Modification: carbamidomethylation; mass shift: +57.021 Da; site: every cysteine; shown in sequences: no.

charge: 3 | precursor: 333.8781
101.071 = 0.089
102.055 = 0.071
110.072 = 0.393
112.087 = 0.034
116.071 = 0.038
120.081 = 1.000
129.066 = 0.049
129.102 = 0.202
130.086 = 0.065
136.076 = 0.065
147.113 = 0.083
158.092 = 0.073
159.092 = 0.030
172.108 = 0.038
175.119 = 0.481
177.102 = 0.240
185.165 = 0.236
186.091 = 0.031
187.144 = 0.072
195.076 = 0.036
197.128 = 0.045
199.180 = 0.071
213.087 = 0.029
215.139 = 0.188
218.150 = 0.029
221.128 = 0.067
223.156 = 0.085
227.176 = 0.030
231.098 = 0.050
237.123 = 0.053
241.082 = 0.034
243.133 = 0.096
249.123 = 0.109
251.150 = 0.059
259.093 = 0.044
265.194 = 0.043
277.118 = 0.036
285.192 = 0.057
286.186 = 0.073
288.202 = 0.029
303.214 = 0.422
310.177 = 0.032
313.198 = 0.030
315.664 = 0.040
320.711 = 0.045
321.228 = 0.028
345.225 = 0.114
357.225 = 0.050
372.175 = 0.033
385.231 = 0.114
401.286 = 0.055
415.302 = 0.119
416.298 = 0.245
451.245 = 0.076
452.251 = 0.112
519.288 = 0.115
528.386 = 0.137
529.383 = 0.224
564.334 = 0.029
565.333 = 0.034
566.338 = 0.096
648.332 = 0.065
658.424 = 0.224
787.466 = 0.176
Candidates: {"VIEEIIKR": "likely", "IVEELIRK": "unlikely"}
More than one sequence is compatible with the scan.
Observed mass: 998.612 Da
Fragment ions (top candidate):
imm E: 102.06
imm R-NH3: 112.09
y(1)-NH3: 158.09
y(1): 175.12
a(2): 185.17
y(4)^2+: 265.19
y(2)-NH3: 286.19
y(2): 303.21
y(5)-H2O^2+: 320.71
internal IEE: 372.18
y(6)-H2O^2+: 385.23
y(3): 416.30
y(4): 529.38
y(5): 658.42
y(6): 787.47

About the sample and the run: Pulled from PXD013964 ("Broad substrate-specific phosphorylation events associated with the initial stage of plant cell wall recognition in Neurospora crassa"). The sample comes from Neurospora crassa. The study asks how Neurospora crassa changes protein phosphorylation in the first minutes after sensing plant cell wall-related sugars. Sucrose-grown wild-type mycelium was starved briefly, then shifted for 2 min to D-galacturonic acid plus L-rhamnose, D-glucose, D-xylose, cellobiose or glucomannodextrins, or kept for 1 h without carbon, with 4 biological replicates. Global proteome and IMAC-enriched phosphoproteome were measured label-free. Enzyme: trypsin. The data come from Q Exactive.